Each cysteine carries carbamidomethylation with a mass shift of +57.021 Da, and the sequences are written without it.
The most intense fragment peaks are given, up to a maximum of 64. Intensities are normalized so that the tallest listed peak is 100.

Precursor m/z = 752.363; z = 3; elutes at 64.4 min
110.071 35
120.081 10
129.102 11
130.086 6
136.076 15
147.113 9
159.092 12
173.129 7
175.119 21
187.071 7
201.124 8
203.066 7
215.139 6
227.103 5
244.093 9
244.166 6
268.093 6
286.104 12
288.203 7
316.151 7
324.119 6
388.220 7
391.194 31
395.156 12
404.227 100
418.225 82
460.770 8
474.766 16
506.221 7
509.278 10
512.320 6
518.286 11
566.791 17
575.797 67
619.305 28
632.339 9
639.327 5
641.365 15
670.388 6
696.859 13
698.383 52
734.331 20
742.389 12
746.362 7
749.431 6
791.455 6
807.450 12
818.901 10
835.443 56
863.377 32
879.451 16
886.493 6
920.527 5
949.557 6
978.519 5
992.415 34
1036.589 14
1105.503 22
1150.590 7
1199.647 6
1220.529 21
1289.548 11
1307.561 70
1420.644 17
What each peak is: y1+ at 175.119; y3+ at 391.194; y4+ at 506.221; y5+ at 619.305; y6+ at 734.331; y7+ at 863.377; y8+ at 992.415; y9+ at 1105.503; y10+ at 1220.529; y11+ at 1307.561; y12+ at 1420.644; b4+ at 512.320; b5+ at 641.365; b6+ at 698.383; b7+ at 835.443; b7++ at 418.225; b8++ at 474.766; b9++ at 518.286; b10+ at 1150.590; b10++ at 575.797; b11++ at 632.339; b12++ at 696.859; b14++ at 818.901; y11-H2O+ at 1289.548; b9-H2O++ at 509.278; b10-H2O++ at 566.791; a6+ at 670.388; a7+ at 807.450; parent-H2O+++ at 746.362; int. IS-CO at 173.129; int. EG at 187.071; int. IS at 201.124; int. SD at 203.066; int. ISD at 316.151; immonium H at 110.071
Hits:
1) IRELEGHISDLQ[Deamidated]EDLDSER (99%)
Modified residues: deamidation on Q12; Formula: C93H151N27O38; Calculated monoisotopic mass: 2254.0713 Da; Intensity explained: 70%; Backbone bonds with an ion: 14 of 18; Protein's organism: Homo sapiens; Observed mass: 2254.067 Da

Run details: The biological source of the sample is Homo sapiens. Experimental condition: clinical group: histologically normal; time: adult; material: urinary bladder; extract: SDS-PAGE gel protein fractionation; method: gel fractionation, LTQ Orbitrap Elite; fraction: 17. Digestion enzyme: trypsin. Spectra were acquired by HCD fragmentation.